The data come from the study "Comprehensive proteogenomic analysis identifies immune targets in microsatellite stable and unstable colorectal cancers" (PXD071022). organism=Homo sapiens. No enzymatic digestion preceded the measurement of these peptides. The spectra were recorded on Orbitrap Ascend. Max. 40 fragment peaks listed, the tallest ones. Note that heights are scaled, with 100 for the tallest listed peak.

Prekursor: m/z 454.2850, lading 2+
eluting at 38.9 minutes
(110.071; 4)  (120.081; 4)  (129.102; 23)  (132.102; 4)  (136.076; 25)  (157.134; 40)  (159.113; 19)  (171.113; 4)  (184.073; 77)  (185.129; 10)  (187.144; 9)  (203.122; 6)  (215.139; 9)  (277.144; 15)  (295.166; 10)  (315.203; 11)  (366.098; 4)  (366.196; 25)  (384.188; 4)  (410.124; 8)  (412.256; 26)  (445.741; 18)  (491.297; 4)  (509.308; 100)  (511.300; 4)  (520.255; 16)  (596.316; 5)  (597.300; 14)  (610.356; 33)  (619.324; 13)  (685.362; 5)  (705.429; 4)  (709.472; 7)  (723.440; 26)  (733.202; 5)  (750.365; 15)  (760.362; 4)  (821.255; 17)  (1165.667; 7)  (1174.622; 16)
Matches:
  AIITPPPAK (prob. 0.99)
PTMs: none
Calculated monoisotopic mass: 906.5539 Da
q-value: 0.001
Source protein: Core histone macro-H2A.1 (MACROH2A1, O75367)
Taxon: Homo sapiens
Interpreted peaks: y1-H2O 129.102, a2 157.134, b2 185.129, y3 315.203, y4 412.256, y5 509.308, y6 610.356, y7-H2O 705.429, y7 723.440